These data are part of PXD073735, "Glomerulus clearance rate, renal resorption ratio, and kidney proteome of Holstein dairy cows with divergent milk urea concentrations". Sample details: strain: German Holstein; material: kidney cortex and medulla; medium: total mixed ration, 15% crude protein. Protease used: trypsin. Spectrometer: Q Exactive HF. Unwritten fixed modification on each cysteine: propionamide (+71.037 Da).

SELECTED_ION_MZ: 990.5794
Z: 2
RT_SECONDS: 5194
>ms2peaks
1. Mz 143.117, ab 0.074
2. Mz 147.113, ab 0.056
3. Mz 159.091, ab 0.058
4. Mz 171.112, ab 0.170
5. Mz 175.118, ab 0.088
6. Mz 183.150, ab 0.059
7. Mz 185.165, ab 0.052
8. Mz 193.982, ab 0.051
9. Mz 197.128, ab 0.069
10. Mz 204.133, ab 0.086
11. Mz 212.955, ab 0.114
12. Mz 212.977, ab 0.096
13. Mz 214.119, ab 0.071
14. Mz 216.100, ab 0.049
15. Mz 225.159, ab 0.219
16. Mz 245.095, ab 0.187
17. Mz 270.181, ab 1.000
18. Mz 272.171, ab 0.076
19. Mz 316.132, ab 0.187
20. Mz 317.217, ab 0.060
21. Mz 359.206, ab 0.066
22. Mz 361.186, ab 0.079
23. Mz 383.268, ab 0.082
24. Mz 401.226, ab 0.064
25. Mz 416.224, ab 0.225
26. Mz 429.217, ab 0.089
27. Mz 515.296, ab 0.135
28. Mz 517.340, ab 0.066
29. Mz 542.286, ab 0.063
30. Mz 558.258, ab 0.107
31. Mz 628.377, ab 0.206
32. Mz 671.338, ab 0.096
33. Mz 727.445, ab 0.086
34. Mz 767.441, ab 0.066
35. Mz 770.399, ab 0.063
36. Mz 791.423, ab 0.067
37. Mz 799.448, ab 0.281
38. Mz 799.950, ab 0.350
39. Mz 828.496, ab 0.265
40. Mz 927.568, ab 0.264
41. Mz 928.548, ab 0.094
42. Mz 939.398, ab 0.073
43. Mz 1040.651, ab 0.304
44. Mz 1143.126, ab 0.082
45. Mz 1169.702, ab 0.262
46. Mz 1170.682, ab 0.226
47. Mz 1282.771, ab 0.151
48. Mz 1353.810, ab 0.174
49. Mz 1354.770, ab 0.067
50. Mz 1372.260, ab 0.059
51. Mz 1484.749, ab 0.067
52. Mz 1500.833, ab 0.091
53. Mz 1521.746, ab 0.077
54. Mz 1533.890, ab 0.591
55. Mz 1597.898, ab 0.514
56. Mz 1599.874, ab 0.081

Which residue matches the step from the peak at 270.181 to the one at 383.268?
For a gap of 113.087, the match is leucine or isoleucine (L/I), with residue mass 113.084.

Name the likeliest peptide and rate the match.
GLVLPM[Oxidation]ALELVTVLVGSPR (very high)

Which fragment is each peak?
175.118 is y1, 272.171 is y2, 359.206 is y3, 416.224 is y4, 515.296 is y5, 628.377 is y6, 727.445 is y7, 828.496 is y8, 927.568 is y9, 1040.651 is y10, 1169.702 is y11, 1282.771 is y12, 1353.810 is y13, 1500.833 is y14, 1597.898 is y15, 799.448 is y15^2+, 171.112 is b2, 270.181 is b3, 383.268 is b4, 1533.890 is y15-CH4SO, 143.117 is a2, 245.095 is internal-PM[Oxidation], 316.132 is internal-PM[Oxidation]A, 429.217 is internal-LPM[Oxidation]A, 558.258 is internal-PM[Oxidation]ALE, 671.338 is internal-PM[Oxidation]ALEL, 799.950 is y15^2+ 13C

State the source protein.
Galactokinase (GALK1, A6H768), residues 50 to 68.

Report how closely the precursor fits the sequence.
The calculated m/z equals 990.5817; accordingly, the error equals -2.4 ppm.

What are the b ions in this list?
b2, b3 and b4.